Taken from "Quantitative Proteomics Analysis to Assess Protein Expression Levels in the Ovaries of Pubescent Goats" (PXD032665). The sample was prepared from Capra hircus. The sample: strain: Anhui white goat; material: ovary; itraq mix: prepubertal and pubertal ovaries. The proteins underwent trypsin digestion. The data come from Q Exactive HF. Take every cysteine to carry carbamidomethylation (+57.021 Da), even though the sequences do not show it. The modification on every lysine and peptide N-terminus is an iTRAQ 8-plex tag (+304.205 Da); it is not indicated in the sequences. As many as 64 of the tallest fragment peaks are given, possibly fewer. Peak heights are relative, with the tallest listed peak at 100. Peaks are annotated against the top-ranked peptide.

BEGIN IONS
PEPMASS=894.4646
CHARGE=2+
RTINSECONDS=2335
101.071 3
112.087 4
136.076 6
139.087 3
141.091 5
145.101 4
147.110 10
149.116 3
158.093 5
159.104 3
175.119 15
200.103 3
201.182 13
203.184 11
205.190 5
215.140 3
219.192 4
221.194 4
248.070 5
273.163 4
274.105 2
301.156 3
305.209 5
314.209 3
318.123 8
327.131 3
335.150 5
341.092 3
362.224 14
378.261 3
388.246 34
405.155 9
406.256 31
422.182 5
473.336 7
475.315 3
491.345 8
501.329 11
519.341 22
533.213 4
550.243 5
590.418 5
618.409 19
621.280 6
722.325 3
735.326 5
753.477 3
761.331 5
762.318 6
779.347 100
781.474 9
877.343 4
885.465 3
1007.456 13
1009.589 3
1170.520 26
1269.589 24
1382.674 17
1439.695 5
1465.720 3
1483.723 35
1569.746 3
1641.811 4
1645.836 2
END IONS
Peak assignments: 175.119 [y1 +R], 335.150 [y2 +C], 422.182 [y3 +S], 550.243 [y4 +Q], 621.280 [y5 +A], 722.325 [y6 +T], 779.347 [y7 +G], 1007.456 [y9 +LD], 1170.520 [y10 +Y], 1269.589 [y11 +V], 1382.674 [y12 +I], 406.256 [b1 +T], 519.341 [b2 +I], 618.409 [b3 +V], 781.474 [b4 +Y], 1009.589 [b6 +LD], 158.093 [y1-NH3], 318.123 [y2-NH3], 405.155 [y3-NH3], 533.213 [y4-NH3], 761.331 [y7-H2O], 762.318 [y7-NH3], 877.343 [y8-NH3], 501.329 [b2-H2O], 378.261 [a1], 491.345 [a2], 590.418 [a3], 753.477 [a4], 885.465 [precursor-H2O 2+], 200.103 [int AQ], 248.070 [int SC], 274.105 [int DGT], 101.071 [imm(Q)], 112.087 [imm(R-NH3)], 136.076 [imm(Y)]
Best match: TIVYLDGTAQSCR
Certainty: 99%
Chemical formula: C69[13C]7H126N21[15N]O25S; Matched intensity: 66%; Backbone bonds with an ion: 11 of 12; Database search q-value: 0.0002; Stretches of unproven order: L5-D6